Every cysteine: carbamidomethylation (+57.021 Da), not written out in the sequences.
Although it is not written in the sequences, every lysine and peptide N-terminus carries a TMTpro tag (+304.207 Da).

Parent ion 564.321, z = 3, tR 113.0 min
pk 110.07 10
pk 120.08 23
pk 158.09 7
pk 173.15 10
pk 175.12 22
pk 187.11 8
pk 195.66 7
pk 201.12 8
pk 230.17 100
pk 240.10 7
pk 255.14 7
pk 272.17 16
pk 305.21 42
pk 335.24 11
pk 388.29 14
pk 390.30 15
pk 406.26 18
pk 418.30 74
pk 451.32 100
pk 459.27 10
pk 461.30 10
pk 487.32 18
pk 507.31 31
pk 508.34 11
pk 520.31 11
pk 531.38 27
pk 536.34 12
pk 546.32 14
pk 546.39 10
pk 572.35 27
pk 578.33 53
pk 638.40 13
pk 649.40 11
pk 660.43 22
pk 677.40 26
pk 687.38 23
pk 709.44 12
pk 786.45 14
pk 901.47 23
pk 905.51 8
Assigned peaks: 175.12 -> y1 +R; 459.27 -> y4 +QGV; 572.35 -> y5 +L; 687.38 -> y6 +D; 786.45 -> y7 +V; 901.47 -> y8 +D; 418.30 -> b1 +I; 578.33 -> b2 +C; 677.40 -> b3 +V; 905.51 -> b5 +LD; 158.09 -> y1-NH3; 390.30 -> a1; 649.40 -> a3; 305.21 -> cleaved tag
Candidate sequences: {"ICVLDVDLQGVR": "secure"}
Chemical formula: C67[13C]7H128N18[15N]2O22S | Explained intensity: 40% | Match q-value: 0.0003 | Protein match: Guanylate kinase (GUK1, Q16774) | Measured neutral mass: 1689.941 Da | Residues the ladder does not order: Q9-V11

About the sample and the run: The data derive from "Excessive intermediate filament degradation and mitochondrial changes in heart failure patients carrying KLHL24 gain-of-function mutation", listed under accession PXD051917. Material from Homo sapiens was analysed. Digested with trypsin. Instrument and fragmentation method: Orbitrap Exploris 480, HCD.